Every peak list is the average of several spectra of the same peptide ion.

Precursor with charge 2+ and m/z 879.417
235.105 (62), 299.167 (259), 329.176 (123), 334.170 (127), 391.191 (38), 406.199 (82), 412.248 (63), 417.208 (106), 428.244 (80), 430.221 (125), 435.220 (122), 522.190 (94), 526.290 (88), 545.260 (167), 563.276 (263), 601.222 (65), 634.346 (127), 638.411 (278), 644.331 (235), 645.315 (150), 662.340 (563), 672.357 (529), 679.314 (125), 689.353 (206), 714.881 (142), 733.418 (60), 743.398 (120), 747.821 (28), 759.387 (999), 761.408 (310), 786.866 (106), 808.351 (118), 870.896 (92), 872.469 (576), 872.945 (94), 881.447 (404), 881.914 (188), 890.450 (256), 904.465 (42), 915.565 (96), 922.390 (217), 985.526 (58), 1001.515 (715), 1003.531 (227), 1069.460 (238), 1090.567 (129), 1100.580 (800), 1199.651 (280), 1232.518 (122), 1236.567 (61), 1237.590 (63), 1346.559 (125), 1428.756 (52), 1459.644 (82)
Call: NAILNYFNEC(cam)LSSGR (confidence 0.99)
Modifications: carbamidomethylation on C10; Chemical formula: C75H116N22O25S; Calculated mass: 1756.8203 Da; Explained intensity: 18%; Backbone bonds with an ion: 9 of 14
What each peak is: 299.167 b3; 391.191 int LNY; 406.199 y4; 412.248 b4; 526.290 b5; 679.314 y6; 689.353 b6; 786.866 y13 2+; 808.351 y7; 870.896 precursor-NH3 2+; 922.390 y8; 1069.460 y9; 1232.518 y10; 1346.559 y11; 1459.644 y12

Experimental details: Sample source (organism): Zea mays. Fragmentation used: CID.